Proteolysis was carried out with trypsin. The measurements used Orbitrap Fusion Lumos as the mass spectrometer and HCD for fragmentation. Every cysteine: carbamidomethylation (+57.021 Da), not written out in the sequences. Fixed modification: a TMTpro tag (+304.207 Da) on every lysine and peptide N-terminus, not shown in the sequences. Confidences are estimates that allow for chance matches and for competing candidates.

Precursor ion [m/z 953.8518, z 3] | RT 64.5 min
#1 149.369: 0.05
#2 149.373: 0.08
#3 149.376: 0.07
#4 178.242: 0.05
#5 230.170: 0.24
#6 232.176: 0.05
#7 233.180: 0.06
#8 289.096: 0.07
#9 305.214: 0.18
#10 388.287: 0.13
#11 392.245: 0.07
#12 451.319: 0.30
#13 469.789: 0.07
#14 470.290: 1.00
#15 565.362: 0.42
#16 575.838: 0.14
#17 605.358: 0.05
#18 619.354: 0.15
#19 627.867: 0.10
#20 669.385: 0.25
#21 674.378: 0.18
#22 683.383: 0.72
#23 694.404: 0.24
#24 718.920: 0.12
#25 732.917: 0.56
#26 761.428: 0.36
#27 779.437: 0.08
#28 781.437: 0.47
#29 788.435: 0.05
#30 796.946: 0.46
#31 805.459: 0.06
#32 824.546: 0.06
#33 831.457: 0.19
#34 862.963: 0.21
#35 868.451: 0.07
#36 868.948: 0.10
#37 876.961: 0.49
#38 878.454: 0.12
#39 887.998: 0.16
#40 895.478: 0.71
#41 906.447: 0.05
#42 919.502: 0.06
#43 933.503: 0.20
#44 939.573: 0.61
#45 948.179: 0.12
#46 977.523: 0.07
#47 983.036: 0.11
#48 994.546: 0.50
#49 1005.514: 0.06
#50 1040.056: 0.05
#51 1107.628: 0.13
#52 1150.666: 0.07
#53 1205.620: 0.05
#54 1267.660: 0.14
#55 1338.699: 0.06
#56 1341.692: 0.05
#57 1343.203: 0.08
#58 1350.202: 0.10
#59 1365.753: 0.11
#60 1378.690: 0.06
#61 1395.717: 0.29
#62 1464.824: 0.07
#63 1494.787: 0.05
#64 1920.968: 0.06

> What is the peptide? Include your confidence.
{"SKDPNSQVGACIVNSENK": "99%"}

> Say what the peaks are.
289.096 → internal GAC
305.214 → cleaved tag
392.245 → b1
451.319 → y1
470.290 → b3(2+)
565.362 → y2
575.838 → b5(2+)
619.354 → b6(2+)
674.378 → b7-18(2+)
683.383 → b7(2+)
694.404 → y3
732.917 → b8(2+)
761.428 → b9(2+)
781.437 → y4
788.435 → b10-17(2+)
796.946 → b10(2+)
824.546 → b2
868.451 → b11-17(2+)
868.948 → b11-17(2+)+i
876.961 → b11(2+)
878.454 → y5-17
895.478 → y5
933.503 → b12(2+)
939.573 → b3
948.179 → precursor-17(3+)
977.523 → y6-17
983.036 → b13(2+)
994.546 → y6
1040.056 → b14(2+)
1107.628 → y7
1150.666 → b5
1267.660 → y8
1338.699 → y9
1365.753 → b7
1378.690 → y10-17
1395.717 → y10
1464.824 → b8
1494.787 → y11
1920.968 → y15

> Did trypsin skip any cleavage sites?
Number missed: 1, directly after K2.

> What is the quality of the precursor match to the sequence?
We calculate m/z 953.8532, so the error is -1.5 ppm.

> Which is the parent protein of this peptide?
Deoxycytidylate deaminase (DCTD, P32321), residues 30 to 47.

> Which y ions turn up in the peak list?
y1, y2, y3, y4, y5, y6, y7, y8, y9, y10, y11 and y15.